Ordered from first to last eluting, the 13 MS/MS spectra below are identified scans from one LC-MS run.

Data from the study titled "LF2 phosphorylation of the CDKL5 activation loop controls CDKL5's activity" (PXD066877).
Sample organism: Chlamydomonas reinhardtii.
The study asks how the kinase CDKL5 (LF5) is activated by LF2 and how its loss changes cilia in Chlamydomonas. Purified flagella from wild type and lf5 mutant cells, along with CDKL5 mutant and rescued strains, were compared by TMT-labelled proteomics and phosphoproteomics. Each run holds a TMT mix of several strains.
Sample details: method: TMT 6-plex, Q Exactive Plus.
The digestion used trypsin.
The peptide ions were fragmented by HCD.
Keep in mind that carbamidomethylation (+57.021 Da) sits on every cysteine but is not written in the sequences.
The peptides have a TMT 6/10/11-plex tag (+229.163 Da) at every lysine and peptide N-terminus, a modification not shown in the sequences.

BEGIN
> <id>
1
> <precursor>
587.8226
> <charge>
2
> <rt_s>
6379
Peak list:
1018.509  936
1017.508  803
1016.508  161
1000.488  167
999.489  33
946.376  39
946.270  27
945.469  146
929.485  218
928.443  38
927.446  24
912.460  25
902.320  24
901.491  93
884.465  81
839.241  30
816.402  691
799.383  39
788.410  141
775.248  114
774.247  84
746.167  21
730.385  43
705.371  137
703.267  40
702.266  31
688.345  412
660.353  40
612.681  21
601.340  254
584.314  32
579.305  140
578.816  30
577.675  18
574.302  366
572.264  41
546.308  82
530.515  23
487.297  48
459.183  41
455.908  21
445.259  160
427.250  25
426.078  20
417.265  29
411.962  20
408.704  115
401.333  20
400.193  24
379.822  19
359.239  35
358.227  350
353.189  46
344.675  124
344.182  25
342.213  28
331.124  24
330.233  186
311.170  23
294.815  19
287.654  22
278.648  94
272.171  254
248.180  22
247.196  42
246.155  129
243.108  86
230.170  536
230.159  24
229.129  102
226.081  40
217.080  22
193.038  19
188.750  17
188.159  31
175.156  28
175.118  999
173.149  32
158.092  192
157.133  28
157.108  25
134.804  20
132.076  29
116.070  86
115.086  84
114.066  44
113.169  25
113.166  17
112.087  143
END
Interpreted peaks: 112.087: imm(R-17) | 157.108: y1-18 | 158.092: y1-17 | 175.118: y1 | 217.080: internal-SE | 229.129: y2-17 | 230.170: tag ion | 243.108: internal-NQ | 246.155: y2 | 330.233: a1 | 331.124: internal-SEN | 342.213: y3-17 | 358.227: b1 | 359.239: y3 | 417.265: a2 | 427.250: b2-18 | 445.259: b2 | 459.183: internal-SENQ | 487.297: y4 | 546.308: a3 | 574.302: b3 | 578.816: prec-18^2+ | 579.305: prec-17^2+ | 584.314: y5-17 | 601.340: y5 | 660.353: a4 | 688.345: b4 | 730.385: y6 | 788.410: a5 | 799.383: b5-17 | 816.402: b5 | 901.491: a6 | 912.460: b6-17 | 929.485: b6
Proposed sequence: QSENQLAR 99%
Chemical formula: C45[13C]4H84N15[15N]O17
Error: +0.1 ppm
Precursor neutral mass: 1173.631 Da
Stretches of unproven order: none

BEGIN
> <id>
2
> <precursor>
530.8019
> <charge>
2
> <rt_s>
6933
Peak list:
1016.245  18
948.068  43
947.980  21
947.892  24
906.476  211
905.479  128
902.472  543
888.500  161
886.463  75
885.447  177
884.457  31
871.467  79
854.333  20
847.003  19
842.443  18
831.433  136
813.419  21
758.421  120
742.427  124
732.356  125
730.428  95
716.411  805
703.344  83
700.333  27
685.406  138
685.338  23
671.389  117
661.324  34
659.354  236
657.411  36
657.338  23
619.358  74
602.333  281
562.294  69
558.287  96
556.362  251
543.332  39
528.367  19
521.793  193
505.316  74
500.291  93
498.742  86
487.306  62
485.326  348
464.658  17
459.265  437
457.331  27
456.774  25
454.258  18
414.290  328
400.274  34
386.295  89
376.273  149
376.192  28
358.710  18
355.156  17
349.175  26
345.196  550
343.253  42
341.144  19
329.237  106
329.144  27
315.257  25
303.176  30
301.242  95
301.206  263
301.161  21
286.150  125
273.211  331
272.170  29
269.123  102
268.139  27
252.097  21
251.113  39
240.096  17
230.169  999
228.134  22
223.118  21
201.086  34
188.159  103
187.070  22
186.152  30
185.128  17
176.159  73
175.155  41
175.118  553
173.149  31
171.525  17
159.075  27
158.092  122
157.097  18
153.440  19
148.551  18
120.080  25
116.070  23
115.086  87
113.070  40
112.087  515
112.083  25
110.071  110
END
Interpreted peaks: 112.087: imm(R-17) | 158.092: y1-17 | 175.118: y1 | 230.169: tag ion | 286.150: y2-17 | 301.242: a1 | 303.176: y2 | 329.237: b1 | 400.274: b2 | 459.265: y4 | 487.306: b3 | 521.793: prec-18^2+ | 602.333: b4 | 659.354: b5 | 661.324: y6 | 730.428: a6 | 732.356: y7 | 758.421: b6
Proposed sequence: VASDGVQR 99%
Chemical formula: C41[13C]4H78N13[15N]O15
Error: +1.6 ppm
Precursor neutral mass: 1059.589 Da
Stretches of unproven order: none

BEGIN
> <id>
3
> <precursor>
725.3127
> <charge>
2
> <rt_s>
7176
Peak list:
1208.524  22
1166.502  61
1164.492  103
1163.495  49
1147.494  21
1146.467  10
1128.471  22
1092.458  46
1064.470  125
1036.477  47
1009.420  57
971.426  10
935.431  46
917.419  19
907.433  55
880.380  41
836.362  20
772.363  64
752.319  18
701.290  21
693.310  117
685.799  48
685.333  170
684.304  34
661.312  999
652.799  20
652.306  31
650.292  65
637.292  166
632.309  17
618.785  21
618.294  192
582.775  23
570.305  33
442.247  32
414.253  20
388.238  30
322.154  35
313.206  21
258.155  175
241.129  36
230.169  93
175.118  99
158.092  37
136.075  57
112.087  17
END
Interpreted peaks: 112.087: imm(R-17) | 136.075: imm(Y) | 158.092: y1-17 | 175.118: y1 | 230.169: tag ion | 258.155: y2-64 | 322.154: y2 | 442.247: b2-64 | 570.305: b3-64 | 637.292: y5-64 | 685.333: b4-64 | 693.310: prec-64^2+ | 701.290: y5 | 752.319: y6-64 | 772.363: b5-64 | 836.362: b5 | 880.380: y7-64 | 935.431: b6-64 | 1009.420: y8-64 | 1064.470: b7-64 | 1128.471: b7
Proposed sequence: M[Oxidation]EQDSYEM[Oxidation]R 90%
Chemical formula: C55[13C]4H93N14[15N]O23S2
Error: -0.4 ppm
Precursor neutral mass: 1448.611 Da
Stretches of unproven order: M1-D4, Y6-E7

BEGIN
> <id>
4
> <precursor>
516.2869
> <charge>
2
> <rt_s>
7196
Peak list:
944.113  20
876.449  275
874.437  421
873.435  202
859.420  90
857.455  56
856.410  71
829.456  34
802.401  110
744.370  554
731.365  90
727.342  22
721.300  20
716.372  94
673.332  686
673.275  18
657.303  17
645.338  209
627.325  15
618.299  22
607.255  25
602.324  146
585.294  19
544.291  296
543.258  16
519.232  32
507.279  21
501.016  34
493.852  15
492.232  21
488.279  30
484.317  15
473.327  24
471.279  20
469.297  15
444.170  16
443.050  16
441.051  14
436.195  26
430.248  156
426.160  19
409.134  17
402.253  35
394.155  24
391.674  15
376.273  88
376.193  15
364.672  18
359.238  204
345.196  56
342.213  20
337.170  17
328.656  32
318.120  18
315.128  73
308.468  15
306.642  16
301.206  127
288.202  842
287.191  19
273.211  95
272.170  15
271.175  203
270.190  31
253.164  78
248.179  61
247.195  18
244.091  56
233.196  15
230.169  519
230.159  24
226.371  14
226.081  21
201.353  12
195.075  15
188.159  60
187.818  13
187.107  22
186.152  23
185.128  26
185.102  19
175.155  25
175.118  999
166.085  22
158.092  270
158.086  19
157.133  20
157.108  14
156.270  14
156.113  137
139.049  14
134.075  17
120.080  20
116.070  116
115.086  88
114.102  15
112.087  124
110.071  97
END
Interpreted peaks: 112.087: imm(R-17) | 157.108: y1-18 | 157.133: internal-AL-28 | 158.092: y1-17 | 175.118: y1 | 185.128: internal-AL | 226.081: internal-EN-18 | 230.169: tag ion | 244.091: internal-EN | 270.190: y2-18 | 271.175: y2-17 | 273.211: a1 | 288.202: y2 | 301.206: b1 | 315.128: internal-NEA | 342.213: y3-17 | 359.238: y3 | 402.253: a2 | 430.248: b2 | 444.170: internal-ENEA | 488.279: y4 | 507.279: prec-18^2+ | 544.291: b3 | 585.294: y5-17 | 602.324: y5 | 645.338: a4 | 673.332: b4 | 716.372: a5 | 727.342: b5-17 | 731.365: y6 | 744.370: b5 | 829.456: a6 | 857.455: b6
Proposed sequence: AENEALR 99%
Chemical formula: C40[13C]4H75N12[15N]O15
Error: -1.7 ppm
Precursor neutral mass: 1030.559 Da
Stretches of unproven order: none

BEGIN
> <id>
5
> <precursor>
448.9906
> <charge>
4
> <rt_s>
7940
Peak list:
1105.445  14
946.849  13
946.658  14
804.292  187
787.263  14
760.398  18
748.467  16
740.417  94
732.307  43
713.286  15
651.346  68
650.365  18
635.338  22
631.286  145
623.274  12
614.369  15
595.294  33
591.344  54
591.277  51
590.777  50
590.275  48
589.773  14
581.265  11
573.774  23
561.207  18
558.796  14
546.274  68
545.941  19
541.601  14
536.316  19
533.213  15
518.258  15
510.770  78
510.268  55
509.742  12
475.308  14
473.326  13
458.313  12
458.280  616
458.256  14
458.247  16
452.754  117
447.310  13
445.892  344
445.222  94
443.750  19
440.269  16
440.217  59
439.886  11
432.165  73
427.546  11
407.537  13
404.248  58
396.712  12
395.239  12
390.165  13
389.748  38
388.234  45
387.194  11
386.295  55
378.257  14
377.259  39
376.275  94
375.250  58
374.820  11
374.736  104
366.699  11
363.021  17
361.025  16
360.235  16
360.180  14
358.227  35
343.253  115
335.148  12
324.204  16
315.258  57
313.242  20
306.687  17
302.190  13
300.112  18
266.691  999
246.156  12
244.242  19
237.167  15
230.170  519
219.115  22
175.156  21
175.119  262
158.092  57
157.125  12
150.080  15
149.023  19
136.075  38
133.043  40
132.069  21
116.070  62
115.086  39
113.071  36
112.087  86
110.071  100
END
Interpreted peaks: 112.087: imm(R-17) | 133.043: imm(C(cam)) | 158.092: y1-17 | 175.119: y1 | 230.170: tag ion | 266.691: y2^2+ | 315.258: a1 | 324.204: y3^2+ | 343.253: b1 | 388.234: y4^2+ | 432.165: internal-DCR | 440.269: b2-18 | 443.750: y5-18^2+ | 445.222: b5^2+ | 445.892: y8^3+ | 452.754: y5^2+ | 458.280: b2 | 509.742: b6^2+ | 510.268: y6^2+ | 561.207: internal-CRDE | 573.774: b7^2+ | 631.286: b8^2+
Proposed sequence: LDCRDEQDKR 99%
Chemical formula: C67[13C]8H127N21[15N]2O25S
Error: +1.7 ppm
Precursor neutral mass: 1791.933 Da
Stretches of unproven order: C3-R4

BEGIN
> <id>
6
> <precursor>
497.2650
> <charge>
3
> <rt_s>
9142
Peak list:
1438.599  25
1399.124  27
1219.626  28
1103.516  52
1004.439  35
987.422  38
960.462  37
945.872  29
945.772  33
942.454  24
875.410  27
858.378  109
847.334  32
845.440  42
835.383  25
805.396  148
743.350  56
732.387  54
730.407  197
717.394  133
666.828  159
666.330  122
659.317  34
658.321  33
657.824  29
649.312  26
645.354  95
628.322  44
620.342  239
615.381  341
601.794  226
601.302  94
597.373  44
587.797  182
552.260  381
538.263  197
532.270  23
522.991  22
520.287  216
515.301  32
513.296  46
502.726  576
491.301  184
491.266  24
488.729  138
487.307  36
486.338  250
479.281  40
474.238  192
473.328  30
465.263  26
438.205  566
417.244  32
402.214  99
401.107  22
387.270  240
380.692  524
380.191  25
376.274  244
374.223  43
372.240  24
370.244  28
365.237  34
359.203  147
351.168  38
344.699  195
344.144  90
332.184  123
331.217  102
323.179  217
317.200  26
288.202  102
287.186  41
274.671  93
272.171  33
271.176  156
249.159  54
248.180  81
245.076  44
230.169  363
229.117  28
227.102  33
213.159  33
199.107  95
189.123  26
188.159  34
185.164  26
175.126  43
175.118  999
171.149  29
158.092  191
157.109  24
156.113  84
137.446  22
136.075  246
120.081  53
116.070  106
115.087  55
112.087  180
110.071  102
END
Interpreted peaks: 112.087: imm(R-17) | 157.109: y1-18 | 158.092: y1-17 | 175.118: y1 | 185.164: internal-VL-28 | 213.159: internal-VL | 229.117: internal-EV | 230.169: tag ion | 245.076: internal-DE | 271.176: y2-17 | 288.202: y2 | 317.200: b1 | 323.179: b4^2+ | 344.144: internal-DEV | 370.244: y3-17 | 374.223: b2 | 380.692: b5^2+ | 387.270: y3 | 438.205: b6^2+ | 486.338: y4 | 502.726: b7^2+ | 513.296: b3-17 | 552.260: b8^2+ | 597.373: y5-18 | 601.794: b9^2+ | 615.381: y5 | 628.322: b4-17 | 645.354: b4 | 730.407: y6 | 743.350: b5-17 | 845.440: y7 | 858.378: b6-17 | 875.410: b6 | 942.454: y8-18 | 960.462: y8 | 987.422: b7-17 | 1004.439: b7 | 1103.516: b8
Proposed sequence: SGRDDDEVVLR 99%
Chemical formula: C58[13C]4H105N18[15N]O23
Error: -0.2 ppm
Precursor neutral mass: 1488.773 Da
Stretches of unproven order: none

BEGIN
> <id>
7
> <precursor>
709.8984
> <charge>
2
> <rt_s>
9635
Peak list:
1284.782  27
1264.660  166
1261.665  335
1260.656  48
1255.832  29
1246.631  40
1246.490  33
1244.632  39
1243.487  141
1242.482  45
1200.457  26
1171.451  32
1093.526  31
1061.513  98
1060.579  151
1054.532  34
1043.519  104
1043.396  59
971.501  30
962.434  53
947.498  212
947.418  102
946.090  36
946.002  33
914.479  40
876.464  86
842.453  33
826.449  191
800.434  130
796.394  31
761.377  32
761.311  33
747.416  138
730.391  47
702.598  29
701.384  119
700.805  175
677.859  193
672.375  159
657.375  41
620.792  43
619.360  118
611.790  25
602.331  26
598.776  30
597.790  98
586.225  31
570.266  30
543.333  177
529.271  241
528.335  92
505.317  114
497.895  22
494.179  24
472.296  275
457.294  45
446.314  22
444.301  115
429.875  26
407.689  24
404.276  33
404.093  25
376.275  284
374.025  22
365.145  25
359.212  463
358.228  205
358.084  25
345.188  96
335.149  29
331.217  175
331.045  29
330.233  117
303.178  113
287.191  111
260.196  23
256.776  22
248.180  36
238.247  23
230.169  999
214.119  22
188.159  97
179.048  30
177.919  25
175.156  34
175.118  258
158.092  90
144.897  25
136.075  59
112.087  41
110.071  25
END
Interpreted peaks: 230.169: tag ion | 331.217: a1 | 359.212: b1 | 376.275: y1 | 444.301: a2 | 472.296: b2 | 505.317: y2 | 543.333: b3 | 602.331: y3-17 | 619.360: y3 | 672.375: b4 | 701.384: prec-17^2+ | 730.391: y4-17 | 747.416: y4 | 800.434: b5 | 876.464: y5 | 914.479: b6 | 947.498: y6 | 1043.519: b7 | 1060.579: y7
Proposed sequence: EIAEQNEK 99%
Chemical formula: C55[13C]8H105N13[15N]2O21
Error: +0.3 ppm
Precursor neutral mass: 1417.782 Da
Stretches of unproven order: none
Further peaks fit a co-eluting peptide: QVAANEEICR, 2+, precursor 709.87. Ions: 175.118: y1 | 335.149: y2 | 457.294: b2 | 528.335: b3 | 842.453: b6 | 962.434: y8 | 971.501: b7

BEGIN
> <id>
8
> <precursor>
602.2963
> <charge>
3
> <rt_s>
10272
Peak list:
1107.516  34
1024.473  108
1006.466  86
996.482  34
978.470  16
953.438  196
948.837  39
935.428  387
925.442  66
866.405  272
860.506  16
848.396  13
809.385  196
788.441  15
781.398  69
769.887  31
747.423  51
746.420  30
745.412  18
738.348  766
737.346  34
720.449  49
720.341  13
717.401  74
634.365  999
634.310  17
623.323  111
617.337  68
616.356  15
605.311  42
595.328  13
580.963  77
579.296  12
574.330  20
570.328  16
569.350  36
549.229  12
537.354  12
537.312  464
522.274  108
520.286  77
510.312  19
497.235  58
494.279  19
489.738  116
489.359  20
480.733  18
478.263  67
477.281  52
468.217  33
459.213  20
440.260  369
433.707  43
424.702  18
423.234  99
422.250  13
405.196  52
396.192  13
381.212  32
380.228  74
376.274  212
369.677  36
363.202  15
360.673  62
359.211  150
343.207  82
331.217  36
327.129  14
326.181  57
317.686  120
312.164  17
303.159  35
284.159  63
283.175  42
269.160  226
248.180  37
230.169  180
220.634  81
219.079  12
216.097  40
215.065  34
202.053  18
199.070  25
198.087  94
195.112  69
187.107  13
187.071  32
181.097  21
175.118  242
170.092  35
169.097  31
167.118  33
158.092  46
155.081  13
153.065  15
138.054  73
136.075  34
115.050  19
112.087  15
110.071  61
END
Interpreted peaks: 112.087: imm(R-17) | 136.075: imm(Y) | 158.092: y1-17 | 167.118: internal-PP-28 | 169.097: internal-PA | 175.118: y1 | 187.071: internal-DA | 195.112: internal-PP | 198.087: internal-AGS-18 | 216.097: internal-AGS | 219.079: internal-AM[Oxidation] | 220.634: y4^2+ | 230.169: tag ion | 269.160: y5^2+ | 317.686: y6^2+ | 326.181: y3-17 | 331.217: a1 | 343.207: y3 | 359.211: b1 | 363.202: internal-PPPA | 422.250: y4-18 | 423.234: y4-17 | 440.260: y4 | 489.738: y10-18^2+ | 494.279: a2 | 520.286: y5-17 | 522.274: b2 | 537.312: y5 | 580.963: prec-64^3+ | 595.328: a3 | 605.311: b3-18 | 617.337: y6-17 | 623.323: b3 | 634.365: y6 | 717.401: y7-64 | 720.341: b4-18 | 738.348: b4 | 781.398: y7 | 788.441: y8-64 | 809.385: b5 | 848.396: b6-18 | 866.405: b6 | 925.442: a7 | 935.428: b7-18 | 953.438: b7 | 978.470: y10-18 | 996.482: y10 | 1006.466: b8-18 | 1024.473: b8 | 1107.516: b9-64
Proposed sequence: EYTDAGSAM[Oxidation]PPPPAR 99%
Chemical formula: C75[13C]4H122N19[15N]O26S
Error: +0.3 ppm
Precursor neutral mass: 1803.867 Da
Stretches of unproven order: P13-A14

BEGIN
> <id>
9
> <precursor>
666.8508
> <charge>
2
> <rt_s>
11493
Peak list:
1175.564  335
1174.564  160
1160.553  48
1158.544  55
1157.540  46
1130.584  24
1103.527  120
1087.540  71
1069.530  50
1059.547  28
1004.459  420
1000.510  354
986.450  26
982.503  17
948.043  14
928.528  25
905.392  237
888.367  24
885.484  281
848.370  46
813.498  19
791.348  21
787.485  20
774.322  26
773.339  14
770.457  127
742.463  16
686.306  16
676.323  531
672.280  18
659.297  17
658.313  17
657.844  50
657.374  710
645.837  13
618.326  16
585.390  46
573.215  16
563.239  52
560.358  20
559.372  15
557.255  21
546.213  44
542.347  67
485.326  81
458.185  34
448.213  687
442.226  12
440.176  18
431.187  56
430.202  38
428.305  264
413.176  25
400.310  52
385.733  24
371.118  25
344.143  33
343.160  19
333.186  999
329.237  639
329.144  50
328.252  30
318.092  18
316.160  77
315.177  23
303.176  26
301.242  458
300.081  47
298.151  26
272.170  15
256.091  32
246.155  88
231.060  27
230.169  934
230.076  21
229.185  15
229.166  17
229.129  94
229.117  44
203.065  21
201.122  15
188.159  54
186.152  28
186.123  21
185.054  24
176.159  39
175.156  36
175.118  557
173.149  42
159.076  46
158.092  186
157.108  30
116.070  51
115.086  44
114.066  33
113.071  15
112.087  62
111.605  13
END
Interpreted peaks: 112.087: imm(R-17) | 157.108: y1-18 | 158.092: y1-17 | 159.076: internal-SA | 175.118: y1 | 185.054: internal-DS-18 | 201.122: internal-DL-28 | 203.065: internal-DS | 229.117: internal-DL | 229.129: y2-17 | 230.076: internal-GGD | 230.169: tag ion | 231.060: internal-DD | 246.155: y2 | 300.081: internal-DDS-18 | 301.242: a1 | 315.177: y3-18 | 316.160: y3-17 | 318.092: internal-DDS | 329.144: internal-VGGD | 329.237: b1 | 333.186: y3 | 343.160: internal-GGDL | 344.143: internal-DLD | 400.310: a2 | 428.305: b2 | 430.202: y4-18 | 431.187: y4-17 | 448.213: y4 | 485.326: b3 | 542.347: b4 | 546.213: y5-17 | 563.239: y5 | 657.374: b5 | 657.844: prec-18^2+ | 658.313: y6-18 | 659.297: y6-17 | 676.323: y6 | 742.463: a6 | 770.457: b6 | 773.339: y7-18 | 774.322: y7-17 | 791.348: y7 | 848.370: y8 | 885.484: b7 | 888.367: y9-17 | 905.392: y9 | 982.503: b8-18 | 986.450: y10-18 | 1000.510: b8 | 1004.459: y10 | 1059.547: a9 | 1069.530: b9-18 | 1087.540: b9
Proposed sequence: VVGGDLDDSAR 99%
Chemical formula: C52[13C]4H94N15[15N]O21
Error: -1.0 ppm
Precursor neutral mass: 1331.687 Da
Stretches of unproven order: none

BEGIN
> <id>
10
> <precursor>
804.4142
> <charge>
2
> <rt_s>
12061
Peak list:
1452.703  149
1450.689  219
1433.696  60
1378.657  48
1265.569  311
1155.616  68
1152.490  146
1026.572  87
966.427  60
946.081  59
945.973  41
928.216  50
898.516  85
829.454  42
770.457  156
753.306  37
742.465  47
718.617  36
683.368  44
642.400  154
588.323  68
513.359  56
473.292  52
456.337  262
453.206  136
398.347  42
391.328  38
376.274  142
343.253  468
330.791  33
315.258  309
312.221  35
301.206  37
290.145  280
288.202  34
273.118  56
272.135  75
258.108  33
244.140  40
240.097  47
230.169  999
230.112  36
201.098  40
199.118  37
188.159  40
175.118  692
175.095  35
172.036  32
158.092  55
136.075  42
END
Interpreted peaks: 136.075: imm(Y) | 158.092: y1-17 | 175.118: y1 | 230.112: internal-EQ-28 | 230.169: tag ion | 240.097: internal-EQ-18 | 258.108: internal-EQ | 272.135: y2-18 | 273.118: y2-17 | 290.145: y2 | 315.258: a1 | 343.253: b1 | 453.206: y3 | 456.337: b2 | 513.359: b3 | 642.400: b4 | 742.465: a5 | 770.457: b5 | 898.516: b6 | 966.427: y7 | 1026.572: b7 | 1152.490: y9 | 1155.616: b8 | 1265.569: y10 | 1433.696: b10
Proposed sequence: IIGEQQQEYDR 99%
Chemical formula: C66[13C]4H111N18[15N]O24
Error: -1.0 ppm
Precursor neutral mass: 1606.814 Da
Stretches of unproven order: none

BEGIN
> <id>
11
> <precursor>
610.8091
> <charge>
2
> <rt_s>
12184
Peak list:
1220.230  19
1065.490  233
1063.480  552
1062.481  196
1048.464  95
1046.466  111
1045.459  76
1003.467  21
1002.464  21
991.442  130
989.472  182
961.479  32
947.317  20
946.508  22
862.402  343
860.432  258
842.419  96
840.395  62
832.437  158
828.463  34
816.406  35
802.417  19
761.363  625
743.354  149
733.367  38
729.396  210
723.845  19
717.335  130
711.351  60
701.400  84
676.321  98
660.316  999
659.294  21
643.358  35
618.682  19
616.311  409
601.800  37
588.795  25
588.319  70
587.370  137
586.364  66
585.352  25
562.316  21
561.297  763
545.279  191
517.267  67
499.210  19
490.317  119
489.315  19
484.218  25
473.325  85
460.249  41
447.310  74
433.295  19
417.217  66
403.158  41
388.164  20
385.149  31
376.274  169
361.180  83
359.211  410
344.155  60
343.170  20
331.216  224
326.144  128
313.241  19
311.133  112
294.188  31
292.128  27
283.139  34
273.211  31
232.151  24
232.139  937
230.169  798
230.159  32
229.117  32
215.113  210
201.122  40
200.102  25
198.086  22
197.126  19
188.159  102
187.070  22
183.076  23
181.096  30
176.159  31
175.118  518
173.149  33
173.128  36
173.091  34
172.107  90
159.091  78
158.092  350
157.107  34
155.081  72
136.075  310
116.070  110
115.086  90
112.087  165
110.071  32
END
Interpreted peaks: 112.087: imm(R-17) | 157.107: y1-18 | 158.092: y1-17 | 159.091: imm(W) | 173.128: internal-TV-28 | 175.118: y1 | 187.070: internal-EG | 201.122: internal-TV | 215.113: y2-17 | 229.117: internal-VE | 230.169: tag ion | 232.139: y2 | 331.216: a1 | 343.170: y3-18 | 344.155: y3-17 | 359.211: b1 | 361.180: y3 | 385.149: internal-WDT-18 | 403.158: internal-WDT | 460.249: y4 | 561.297: y5 | 601.800: prec-18^2+ | 659.294: y6-17 | 660.316: b3 | 676.321: y6 | 733.367: a4 | 743.354: b4-18 | 761.363: b4 | 832.437: a5 | 842.419: b5-18 | 860.432: b5 | 862.402: y7 | 961.479: a6 | 989.472: b6
Proposed sequence: EWDTVEGR 99%
Chemical formula: C50[13C]4H82N13[15N]O18
Error: +0.0 ppm
Precursor neutral mass: 1219.604 Da
Stretches of unproven order: none

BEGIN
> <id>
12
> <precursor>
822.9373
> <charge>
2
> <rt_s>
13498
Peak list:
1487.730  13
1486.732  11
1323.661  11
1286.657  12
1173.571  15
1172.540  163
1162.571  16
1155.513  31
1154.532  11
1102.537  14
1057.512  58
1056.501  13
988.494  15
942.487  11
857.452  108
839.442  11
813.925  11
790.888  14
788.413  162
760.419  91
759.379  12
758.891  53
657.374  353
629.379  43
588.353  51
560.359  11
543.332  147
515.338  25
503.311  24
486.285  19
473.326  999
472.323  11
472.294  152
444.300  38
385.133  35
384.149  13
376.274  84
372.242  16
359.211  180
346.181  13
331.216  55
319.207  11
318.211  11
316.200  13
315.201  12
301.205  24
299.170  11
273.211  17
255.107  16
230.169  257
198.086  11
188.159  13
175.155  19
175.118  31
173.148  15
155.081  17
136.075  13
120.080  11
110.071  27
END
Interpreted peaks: 155.081: internal-PG | 230.169: tag ion | 299.170: internal-LAN | 331.216: a1 | 359.211: b1 | 376.274: y1 | 385.133: internal-PGDD | 444.300: a2 | 472.294: b2 | 473.326: y2 | 515.338: a3 | 543.332: b3 | 588.353: y3 | 629.379: a4 | 657.374: b4 | 760.419: a5 | 788.413: b5 | 813.925: prec-18^2+ | 839.442: y6-18 | 857.452: y6 | 942.487: b7 | 988.494: y7 | 1057.512: b8 | 1102.537: y8 | 1154.532: b9-18 | 1155.513: b9-17 | 1172.540: b9 | 1173.571: y9 | 1286.657: y10
Proposed sequence: ELANMPGDDPK 99%
Chemical formula: C65[13C]8H119N15[15N]2O23S
Error: +0.4 ppm
Precursor neutral mass: 1643.860 Da
Stretches of unproven order: P6-G7

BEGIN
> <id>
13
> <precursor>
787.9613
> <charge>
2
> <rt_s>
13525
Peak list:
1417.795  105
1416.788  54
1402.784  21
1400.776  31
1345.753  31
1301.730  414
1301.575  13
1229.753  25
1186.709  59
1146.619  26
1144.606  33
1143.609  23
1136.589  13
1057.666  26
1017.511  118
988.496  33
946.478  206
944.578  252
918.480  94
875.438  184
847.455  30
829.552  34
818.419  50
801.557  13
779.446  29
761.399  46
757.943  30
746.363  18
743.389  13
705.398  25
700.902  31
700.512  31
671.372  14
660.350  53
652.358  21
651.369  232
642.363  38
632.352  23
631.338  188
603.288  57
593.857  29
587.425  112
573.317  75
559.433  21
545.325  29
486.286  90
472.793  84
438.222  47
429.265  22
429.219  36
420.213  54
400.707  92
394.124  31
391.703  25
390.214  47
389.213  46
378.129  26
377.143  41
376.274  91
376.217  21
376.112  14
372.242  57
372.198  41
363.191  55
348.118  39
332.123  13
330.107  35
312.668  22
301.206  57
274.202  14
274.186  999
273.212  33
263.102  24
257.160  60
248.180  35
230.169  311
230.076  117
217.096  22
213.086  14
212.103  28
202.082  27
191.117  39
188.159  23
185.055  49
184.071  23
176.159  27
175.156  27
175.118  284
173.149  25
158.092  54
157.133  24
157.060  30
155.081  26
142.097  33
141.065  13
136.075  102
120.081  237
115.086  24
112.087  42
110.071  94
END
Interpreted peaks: 112.087: imm(R-17) | 158.092: y1-17 | 175.118: y1 | 230.169: tag ion | 257.160: y2-17 | 274.186: y2 | 389.213: y3 | 472.793: b4^2+ | 559.433: a1 | 587.425: b1 | 593.857: b6^2+ | 631.338: y5 | 642.363: b7-18^2+ | 651.369: b7^2+ | 700.512: b2 | 700.902: b8^2+ | 746.363: y6 | 779.446: prec-17^2+ | 801.557: a3 | 829.552: b3 | 944.578: b4 | 988.496: y8 | 1057.666: b5 | 1186.709: b6 | 1301.730: b7
Proposed sequence: KIEDLEDVR 99%
Chemical formula: C63[13C]8H121N15[15N]2O22
Error: -0.0 ppm
Precursor neutral mass: 1573.908 Da
Stretches of unproven order: none
Further peaks fit a co-eluting peptide: AAGGSSTGGAAFDNY, 2+, precursor 787.87. Ions: 372.242: b2 | 429.265: b3 | 486.286: b4 | 573.317: b5 | 660.350: b6 | 761.399: b7 | 818.419: b8 | 875.438: b9 | 946.478: b10 | 1017.511: b11